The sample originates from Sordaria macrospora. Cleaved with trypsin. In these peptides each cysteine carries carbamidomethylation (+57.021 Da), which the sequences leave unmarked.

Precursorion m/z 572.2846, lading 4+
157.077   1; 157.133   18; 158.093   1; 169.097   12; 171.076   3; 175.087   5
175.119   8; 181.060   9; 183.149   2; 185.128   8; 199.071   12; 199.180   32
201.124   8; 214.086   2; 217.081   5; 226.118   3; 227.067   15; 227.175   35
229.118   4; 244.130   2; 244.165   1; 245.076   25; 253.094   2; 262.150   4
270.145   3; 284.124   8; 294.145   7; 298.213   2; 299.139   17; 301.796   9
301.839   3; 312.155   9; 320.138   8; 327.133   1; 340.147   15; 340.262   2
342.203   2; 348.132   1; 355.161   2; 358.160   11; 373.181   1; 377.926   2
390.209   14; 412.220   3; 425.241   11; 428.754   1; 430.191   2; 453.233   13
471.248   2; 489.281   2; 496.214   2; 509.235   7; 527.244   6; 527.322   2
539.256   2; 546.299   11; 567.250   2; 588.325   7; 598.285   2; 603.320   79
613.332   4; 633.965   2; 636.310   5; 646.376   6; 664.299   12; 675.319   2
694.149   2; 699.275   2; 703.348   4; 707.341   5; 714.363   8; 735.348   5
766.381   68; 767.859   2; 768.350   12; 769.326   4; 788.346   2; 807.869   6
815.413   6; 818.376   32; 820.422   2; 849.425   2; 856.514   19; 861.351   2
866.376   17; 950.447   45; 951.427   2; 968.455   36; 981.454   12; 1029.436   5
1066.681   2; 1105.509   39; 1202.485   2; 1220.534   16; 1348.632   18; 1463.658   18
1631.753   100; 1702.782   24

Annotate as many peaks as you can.
internal LA-CO = 157.133; y1-NH3 = 158.093; internal AP = 169.097; y1 = 175.119; internal LA = 185.128; internal LL-CO = 199.180; internal DL-CO = 201.124; a2 = 217.081; b2-H2O = 227.067; internal LL = 227.175; internal DL = 229.118; internal DK = 244.130; b2 = 245.076; internal DH = 253.094; y2 = 262.150; internal PAD = 284.124; internal LLA = 298.213; b3-H2O = 340.147; internal DLL = 342.203; internal APAD = 355.161; b3 = 358.160; y3-NH3 = 373.181; y3 = 390.209; internal PADK = 412.220; internal ADKD = 430.191; b4-H2O = 453.233; b4 = 471.248; y4 = 489.281; internal DKDH = 496.214; internal PADKD = 527.244; y5 = 546.299; y6 = 603.320; internal PADKDH = 664.299; y7 = 766.381; y13++ = 767.859; y14-NH3++ = 807.869; y8-H2O = 950.447; y8-NH3 = 951.427; y8 = 968.455; y9 = 1105.509; y10 = 1220.534; y11 = 1348.632; y12 = 1463.658; y14 = 1631.753; y15 = 1702.782

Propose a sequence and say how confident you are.
EDLLLAPADKDHW[+15.9949]YGGVQSR [probable, 90%]

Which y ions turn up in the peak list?
y1, y2, y3, y4, y5, y6, y7, y8, y9, y10, y11, y12, y13, y14 and y15.